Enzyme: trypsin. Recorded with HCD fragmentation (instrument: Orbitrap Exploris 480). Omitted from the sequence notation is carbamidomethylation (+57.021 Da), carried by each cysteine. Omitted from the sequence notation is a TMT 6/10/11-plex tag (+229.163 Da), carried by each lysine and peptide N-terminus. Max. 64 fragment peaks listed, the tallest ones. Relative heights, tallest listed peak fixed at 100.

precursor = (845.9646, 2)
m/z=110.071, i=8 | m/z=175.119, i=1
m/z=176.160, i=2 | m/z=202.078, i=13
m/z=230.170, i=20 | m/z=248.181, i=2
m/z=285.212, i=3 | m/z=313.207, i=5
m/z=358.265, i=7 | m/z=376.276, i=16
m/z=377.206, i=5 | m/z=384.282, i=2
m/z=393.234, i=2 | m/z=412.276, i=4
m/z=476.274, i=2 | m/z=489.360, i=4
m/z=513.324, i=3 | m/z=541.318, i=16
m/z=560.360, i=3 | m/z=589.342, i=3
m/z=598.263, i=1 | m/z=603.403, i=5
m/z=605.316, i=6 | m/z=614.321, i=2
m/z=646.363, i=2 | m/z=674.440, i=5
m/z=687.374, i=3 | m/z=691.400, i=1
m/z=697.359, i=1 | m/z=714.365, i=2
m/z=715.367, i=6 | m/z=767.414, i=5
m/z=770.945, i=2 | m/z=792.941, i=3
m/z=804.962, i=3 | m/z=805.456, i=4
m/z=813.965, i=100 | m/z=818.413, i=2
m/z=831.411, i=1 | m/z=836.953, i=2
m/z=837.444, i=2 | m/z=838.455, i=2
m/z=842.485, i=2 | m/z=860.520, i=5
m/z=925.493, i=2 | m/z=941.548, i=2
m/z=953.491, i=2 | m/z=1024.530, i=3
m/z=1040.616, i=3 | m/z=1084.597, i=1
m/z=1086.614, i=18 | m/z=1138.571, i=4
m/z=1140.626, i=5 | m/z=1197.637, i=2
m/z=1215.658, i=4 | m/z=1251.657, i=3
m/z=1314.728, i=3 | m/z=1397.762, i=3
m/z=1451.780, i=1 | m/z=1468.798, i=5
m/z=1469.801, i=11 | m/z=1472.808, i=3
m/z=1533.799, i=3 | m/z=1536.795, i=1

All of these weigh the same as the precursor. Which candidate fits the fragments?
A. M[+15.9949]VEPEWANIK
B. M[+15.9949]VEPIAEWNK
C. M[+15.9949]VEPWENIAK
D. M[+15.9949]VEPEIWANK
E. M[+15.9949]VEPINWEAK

It's A: M[+15.9949]VEPEWANIK. Matched b and y ion counts: 12 for A, 8 for B, 8 for C, 9 for D and 7 for E.

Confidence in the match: 99%
Fragment ions: 376.276: y1 +K, 489.360: y2 +I, 603.403: y3 +N, 674.440: y4 +A, 860.520: y5 +W, 1086.614: y7 +PE, 1215.658: y8 +E, 1314.728: y9 +V, 377.206: b1 +M[+15.9949], 476.274: b2 +V, 605.316: b3 +E, 831.411: b5 +PE, 358.265: y1-18, 1197.637: y8-18, 412.276: b2-64, 541.318: b3-64, 767.414: b5-64, 953.491: b6-64, 1024.530: b7-64, 1138.571: b8-64, 1251.657: b9-64, 813.965: precursor-64(2+), 836.953: precursor-18(2+), 598.263: int. PEWAN, 230.170: intact tag